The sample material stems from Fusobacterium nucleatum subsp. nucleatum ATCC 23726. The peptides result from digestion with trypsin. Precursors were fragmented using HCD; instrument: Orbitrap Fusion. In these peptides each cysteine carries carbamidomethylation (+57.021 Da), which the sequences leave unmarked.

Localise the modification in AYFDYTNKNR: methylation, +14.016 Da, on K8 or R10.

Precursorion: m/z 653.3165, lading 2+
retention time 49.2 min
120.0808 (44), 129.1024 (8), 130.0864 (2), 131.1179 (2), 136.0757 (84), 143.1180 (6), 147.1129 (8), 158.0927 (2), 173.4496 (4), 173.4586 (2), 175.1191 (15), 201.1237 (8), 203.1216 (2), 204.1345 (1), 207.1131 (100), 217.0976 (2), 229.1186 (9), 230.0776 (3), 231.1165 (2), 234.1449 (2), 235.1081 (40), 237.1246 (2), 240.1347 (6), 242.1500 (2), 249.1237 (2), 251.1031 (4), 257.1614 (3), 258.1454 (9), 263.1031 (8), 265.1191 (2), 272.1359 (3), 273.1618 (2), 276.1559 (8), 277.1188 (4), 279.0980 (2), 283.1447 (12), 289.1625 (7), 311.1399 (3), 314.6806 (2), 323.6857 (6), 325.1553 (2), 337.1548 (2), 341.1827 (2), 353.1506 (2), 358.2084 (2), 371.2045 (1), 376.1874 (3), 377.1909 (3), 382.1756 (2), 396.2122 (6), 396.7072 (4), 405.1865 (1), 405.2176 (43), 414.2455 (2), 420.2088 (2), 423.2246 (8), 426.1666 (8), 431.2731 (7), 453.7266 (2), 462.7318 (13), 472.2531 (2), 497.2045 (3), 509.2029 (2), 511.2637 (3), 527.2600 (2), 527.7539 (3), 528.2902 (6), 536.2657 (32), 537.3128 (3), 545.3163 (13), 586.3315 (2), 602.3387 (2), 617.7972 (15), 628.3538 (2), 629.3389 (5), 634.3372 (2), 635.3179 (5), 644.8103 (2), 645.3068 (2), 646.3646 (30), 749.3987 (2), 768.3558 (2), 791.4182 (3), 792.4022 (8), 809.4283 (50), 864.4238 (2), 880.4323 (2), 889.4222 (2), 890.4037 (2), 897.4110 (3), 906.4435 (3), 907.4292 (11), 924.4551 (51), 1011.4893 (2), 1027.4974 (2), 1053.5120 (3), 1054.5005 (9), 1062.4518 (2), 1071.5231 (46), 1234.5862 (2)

Localization to K8 is in line with y1 at 175.1191 and y2 at 289.1625; localization to R10 is not. The site is K8, that is, AYFDYTNK(+14.02)NR.

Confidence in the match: probable
Peak labels: y1 175.1191 | y2 289.1625 | y3 431.2731 | y4 545.3163 | y5 646.3646 | y5²⁺ 323.6857 | y6 809.4283 | y6²⁺ 405.2176 | y7 924.4551 | y7²⁺ 462.7318 | y8 1071.5231 | y8²⁺ 536.2657 | y9 1234.5862 | y9²⁺ 617.7972 | b2 235.1081 | b3 382.1756 | b4 497.2045 | y1-NH3 158.0927 | y2-NH3 272.1359 | y3-NH3 414.2455 | y4-NH3 528.2902 | y5-H2O 628.3538 | y5-NH3 629.3389 | y5-H2O²⁺ 314.6806 | y6-H2O 791.4182 | y6-NH3 792.4022 | y6-H2O²⁺ 396.2122 | y6-NH3²⁺ 396.7072 | y7-H2O 906.4435 | y7-NH3 907.4292 | y7-H2O²⁺ 453.7266 | y8-H2O 1053.5120 | y8-NH3 1054.5005 | y8-H2O²⁺ 527.2600 | y8-NH3²⁺ 527.7539 | b2-H2O 217.0976 | a2 207.1131 | internal-YT-CO 237.1246 | internal-DY-CO 251.1031 | internal-NK(+14.02) 257.1614 | internal-FD 263.1031 | internal-YT 265.1191 | internal-DY 279.0980 | internal-YF-CO 283.1447 | internal-YF 311.1399 | internal-TNK(+14.02) 358.2084 | internal-NK(+14.02)N 371.2045 | internal-YFD 426.1666 | internal-TNK(+14.02)N 472.2531 | immonium F 120.0808 | immonium Y 136.0757